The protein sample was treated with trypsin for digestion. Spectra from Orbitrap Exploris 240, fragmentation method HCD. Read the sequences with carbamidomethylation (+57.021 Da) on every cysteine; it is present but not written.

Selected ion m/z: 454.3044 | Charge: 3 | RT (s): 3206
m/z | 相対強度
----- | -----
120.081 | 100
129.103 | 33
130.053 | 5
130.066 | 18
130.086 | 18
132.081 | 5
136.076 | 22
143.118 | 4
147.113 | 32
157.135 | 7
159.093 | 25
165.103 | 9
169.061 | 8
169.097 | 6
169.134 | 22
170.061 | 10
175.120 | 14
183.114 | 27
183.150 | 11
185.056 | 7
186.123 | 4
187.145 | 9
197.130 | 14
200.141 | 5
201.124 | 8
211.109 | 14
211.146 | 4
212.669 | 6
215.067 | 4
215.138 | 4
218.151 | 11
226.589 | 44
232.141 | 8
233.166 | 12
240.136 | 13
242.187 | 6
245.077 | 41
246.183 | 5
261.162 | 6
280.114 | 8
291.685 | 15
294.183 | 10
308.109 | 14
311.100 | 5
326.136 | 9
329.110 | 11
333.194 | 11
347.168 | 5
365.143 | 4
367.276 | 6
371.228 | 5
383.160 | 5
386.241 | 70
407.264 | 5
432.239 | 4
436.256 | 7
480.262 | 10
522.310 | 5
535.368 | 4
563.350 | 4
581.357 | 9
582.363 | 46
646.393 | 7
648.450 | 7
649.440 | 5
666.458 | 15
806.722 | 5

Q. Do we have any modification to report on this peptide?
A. None.

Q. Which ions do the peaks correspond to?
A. 147.113 [y1] | 218.151 [y2] | 386.241 [y4] | 582.363 [y6] | 291.685 [y6^2] | 242.187 [b2] | 666.458 [b6] | 129.103 [y1-H2O] | 130.086 [y1-NH3] | 200.141 [y2-H2O] | 201.124 [y2-NH3] | 169.134 [b3-H2O^2] | 648.450 [b6-H2O] | 240.136 [internal-PAA] | 294.183 [internal-PVP] | 407.264 [internal-LPVP] | 436.256 [internal-PVPAA]

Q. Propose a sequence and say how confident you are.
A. LKLPLTLPVPAAK
Posterior probability: 99%

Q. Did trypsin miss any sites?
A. Missed cleavages: 1; C-terminal to K2.

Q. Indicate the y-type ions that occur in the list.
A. y1, y2, y4 and y6.